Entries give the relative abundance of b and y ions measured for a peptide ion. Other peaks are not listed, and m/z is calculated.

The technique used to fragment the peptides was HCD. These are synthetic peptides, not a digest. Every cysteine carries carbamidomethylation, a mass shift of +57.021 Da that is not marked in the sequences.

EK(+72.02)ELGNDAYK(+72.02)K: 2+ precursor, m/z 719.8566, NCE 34
147.113,178[y1] 330.166,433[b2]
347.229,553[y2] 459.209,231[b3]
510.292,311[y3] 555.277,24[y9 2+]
581.329,238[y4] 696.356,159[y5]
810.399,139[y6] 867.421,1000[y7]
980.505,562[y8] 1109.547,503[y9]

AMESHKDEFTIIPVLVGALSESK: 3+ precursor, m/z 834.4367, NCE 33
147.113,95[y1] 203.085,98[b2]
234.145,73[y2] 332.127,22[b3]
363.187,22[y3] 450.219,77[y4]
550.322,111[y11 2+] 556.218,51[b5]
563.304,114[y5] 588.753,182[b10 2+]
634.341,60[y6] 645.295,162[b11 2+]
684.313,31[b6] 691.362,346[y7]
701.837,30[b12 2+] 750.364,20[b13 2+]
790.430,257[y8] 799.340,58[b7]
903.515,348[y9] 928.383,82[b8]
1002.583,115[y10] 1075.451,61[b9]
1099.636,1000[y11] 1176.499,122[b10]
1212.720,66[y12] 1289.583,178[b11]
1402.667,135[b12]

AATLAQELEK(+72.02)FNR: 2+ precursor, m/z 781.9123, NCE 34
143.081,128[b2] 175.119,309[y1]
244.129,470[b3] 289.162,134[y2]
357.213,180[b4] 428.250,63[b5]
436.230,190[y3] 556.309,23[b6]
636.346,294[y4] 685.352,47[b7]
765.389,339[y5] 878.473,444[y6]
1007.516,519[y7] 1135.574,736[y8]
1206.611,1000[y9] 1319.695,136[y10]
1420.743,37[y11]

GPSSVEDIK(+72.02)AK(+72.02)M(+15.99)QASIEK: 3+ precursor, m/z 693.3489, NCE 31
147.113,649[y1] 155.081,662[b2]
242.114,264[b3] 276.155,537[y2]
329.146,49[b4] 338.187,60[y6 2+]
389.239,212[y3] 411.705,74[y7 2+]
428.214,202[b5] 476.271,764[y4]
493.245,52[b9 2+] 511.763,254[y8 2+]
528.764,9[b10 2+] 547.282,761[y9 2+]
557.257,146[b6] 628.822,27[b11 2+]
647.340,360[y10 2+] 672.284,363[b7]
675.367,512[y6] 702.340,38[b12 2+]
703.882,20[y11 2+] 785.368,529[b8]
801.888,56[b14 2+] 822.403,1000[y7]
825.916,14[y13 2+] 966.467,19[b17 2+]
985.484,194[b9] 1022.519,537[y8]
1056.521,142[b10] 1093.556,899[y9]
1256.637,2[b11] 1293.672,132[y10]
1521.783,43[y12] 1689.800,5[b15]

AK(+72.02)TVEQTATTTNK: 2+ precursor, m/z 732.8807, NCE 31
147.113,86[y1] 261.156,188[y2]
272.160,1000[b2] 318.172,3[y6 2+]
362.203,207[y3] 365.193,1[b6 2+]
373.208,590[b3] 415.716,1[b7 2+]
432.725,4[y8 2+] 463.251,248[y4]
472.277,51[b4] 497.246,8[y9 2+]
501.759,7[b9 2+] 546.780,3[y10 2+]
564.299,264[y5] 601.319,45[b5]
635.336,196[y6] 729.378,8[b6]
736.384,267[y7] 830.425,25[b7]
864.442,211[y8] 901.463,5[b8]
993.485,492[y9] 1002.510,4[b9]
1092.553,286[y10] 1103.558,3[b10]
1193.601,619[y11] 1204.606,8[b11]

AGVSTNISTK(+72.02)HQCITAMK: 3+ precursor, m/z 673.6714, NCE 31
129.066,525[b2] 147.113,1000[y1]
228.134,541[b3] 278.153,502[y2]
315.166,600[b4] 349.190,368[y3]
416.214,196[b5] 450.238,546[y4]
494.739,73[y8 2+] 831.421,215[b9]
851.411,26[y7] 852.924,37[y14 2+]
945.974,39[y16 2+] 974.485,155[y17 2+]
1456.685,11[b13]

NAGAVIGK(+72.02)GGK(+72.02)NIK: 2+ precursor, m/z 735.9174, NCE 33
147.113,87[y1] 186.087,403[b2]
243.109,451[b3] 260.197,20[y2]
314.146,702[b4] 374.240,103[y3]
413.214,223[b5] 444.761,22[y7 2+]
473.272,19[y8 2+] 526.298,30[b6]
529.814,20[y9 2+] 574.356,56[y4]
631.377,91[y5] 643.377,11[y12 2+]
688.399,422[y6] 888.515,161[y7]
945.536,1000[y8] 1058.620,739[y9]
1157.689,324[y10] 1228.726,70[y11]
1285.747,144[y12]

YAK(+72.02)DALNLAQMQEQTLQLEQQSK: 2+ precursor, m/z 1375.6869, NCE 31
147.113,85[y1] 234.145,274[y2]
235.108,107[b2] 362.203,395[y3]
435.224,506[b3] 490.262,552[y4]
550.251,458[b4] 619.305,1000[y5]
621.288,513[b5] 646.321,88[b11 2+]
732.389,751[y6] 734.372,397[b6]
848.415,308[b7] 859.923,4[y14 2+]
860.447,594[y7] 889.425,9[b15 2+]
895.441,8[y15 2+] 961.499,467[b8]
973.531,379[y8] 1009.005,2[y17 2+]
1032.536,215[b9] 1065.547,23[y18 2+]
1074.579,369[y9] 1158.579,24[y20 2+]
1160.595,76[b10] 1202.638,186[y10]
1259.118,7[b21 2+] 1291.635,91[b11]
1302.634,10[b22 2+] 1331.680,259[y11]
1419.694,28[b12] 1459.739,180[y12]
1548.736,34[b13] 1590.779,269[y13]
1676.795,12[b14] 1718.838,173[y14]
1777.843,3[b15] 1789.875,244[y15]
1902.959,61[y16]

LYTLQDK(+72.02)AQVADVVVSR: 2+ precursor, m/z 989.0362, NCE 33
175.119,175[y1] 262.151,133[y2]
277.155,167[b2] 361.219,90[y3]
378.202,172[b3] 460.288,105[y4]
559.356,153[y5] 674.383,69[y6]
734.372,13[b6] 745.420,177[y7]
844.489,144[y8] 972.547,1000[y9]
1043.584,240[y10] 1243.700,93[y11]
1358.727,143[y12] 1486.786,54[y13]
1599.870,14[y14]

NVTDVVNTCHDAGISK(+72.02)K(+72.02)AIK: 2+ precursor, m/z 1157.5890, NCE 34
147.113,377[y1] 214.119,1000[b2]
260.197,267[y2] 315.166,294[b3]
331.234,379[y3] 430.193,864[b4]
529.262,725[b5] 531.350,541[y4]
818.498,429[y6] 931.582,159[y7]
988.604,333[y8] 1059.641,452[y9]
1174.668,386[y10] 1311.727,282[y11]

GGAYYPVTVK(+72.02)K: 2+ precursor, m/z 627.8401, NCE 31
115.050,91[b2] 147.113,440[y1]
186.087,482[b3] 347.229,361[y2]
349.151,362[b4] 372.237,438[y6 2+]
446.297,110[y3] 453.768,15[y7 2+]
547.345,214[y4] 646.413,77[y5]
743.466,1000[y6] 906.529,167[y7]
1069.593,6[y8] 1108.567,5[b10]
1140.630,28[y9]

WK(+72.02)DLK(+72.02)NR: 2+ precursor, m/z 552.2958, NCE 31
175.119,136[y1] 289.162,108[y2]
301.685,1[y4 2+] 308.160,1[b4 2+]
387.203,102[b2] 459.256,36[y6 2+]
489.278,154[y3] 502.230,46[b3]
602.362,266[y4] 615.314,19[b4]
717.389,1000[y5] 917.505,431[y6]
929.473,8[b6]

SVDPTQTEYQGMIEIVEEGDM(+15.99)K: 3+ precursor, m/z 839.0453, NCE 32
147.113,672[y1] 187.108,391[b2]
294.148,356[y2] 302.135,290[b3]
362.645,79[y6 2+] 409.175,139[y3]
466.197,816[y4] 595.239,208[y5]
628.294,170[b6] 655.304,26[y11 2+]
724.282,680[y6] 729.341,22[b7]
823.350,989[y7] 858.384,80[b8]
936.434,717[y8] 1065.477,1000[y9]
1149.506,63[b10] 1178.561,402[y10]
1206.527,240[b11] 1309.601,141[y11]
1337.568,39[b12] 1366.623,78[y12]
1450.652,33[b13]

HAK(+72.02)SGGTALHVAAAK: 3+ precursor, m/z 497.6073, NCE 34
147.113,551[y1] 209.103,685[b2]
218.150,284[y2] 248.629,37[b4 2+]
277.140,77[b5 2+] 289.187,284[y3]
298.679,617[y6 2+] 305.651,45[b6 2+]
355.221,119[y7 2+] 356.175,123[b7 2+]
360.224,509[y4] 390.740,64[y8 2+]
391.693,34[b8 2+] 409.219,194[b3]
459.293,583[y5] 469.775,33[y10 2+]
496.251,63[b4] 498.285,208[y11 2+]
516.765,1000[b10 2+] 541.801,77[y12 2+]
553.273,59[b5] 566.299,485[b11 2+]
596.352,783[y6] 601.817,575[b12 2+]
610.294,246[b6] 637.336,333[b13 2+]
641.859,91[y13 2+] 672.855,71[b14 2+]
677.378,37[y14 2+] 709.436,251[y7]
711.342,245[b7] 780.473,192[y8]
782.379,665[b8] 895.463,979[b9]
938.542,29[y10] 995.563,151[y11]
1082.595,233[y12]